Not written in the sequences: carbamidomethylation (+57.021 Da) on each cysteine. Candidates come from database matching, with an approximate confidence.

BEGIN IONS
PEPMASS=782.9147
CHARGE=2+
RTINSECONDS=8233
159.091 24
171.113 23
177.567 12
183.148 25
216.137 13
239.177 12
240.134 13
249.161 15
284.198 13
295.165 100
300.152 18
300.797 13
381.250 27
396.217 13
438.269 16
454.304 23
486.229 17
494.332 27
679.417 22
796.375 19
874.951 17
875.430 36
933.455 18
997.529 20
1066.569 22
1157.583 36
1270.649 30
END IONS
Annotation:
295.165  y2
171.113  b2
284.198  b3
381.250  b4
494.332  b5
679.417  b7
997.529  b11
1157.583  b12
1270.649  b13
Rank 1: LGLPIGQGGFGCIYL, probability 99%
Elemental formula: C73H113N17O19S; Precursor error: +1.9 ppm; Share of listed intensity explained: 48%; Bond coverage: 8 of 14; Source protein: Serine/threonine-protein kinase VRK1 (Vrk1, A0A8C2M2U9); Protein's organism: Cricetulus griseus

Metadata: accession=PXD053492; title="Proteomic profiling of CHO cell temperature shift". Sample from Cricetulus griseus. Cells were lysed in RIPA buffer with sonication, then digested with trypsin by semi-automated SP3. Peptides were separated by nano C18 reversed-phase LC with a 150 min gradient and analysed by Orbitrap DDA (top 20 HCD) in positive mode. Protein digestion was performed with trypsin. Acquisition details: instrument Orbitrap Eclipse, fragmentation HCD.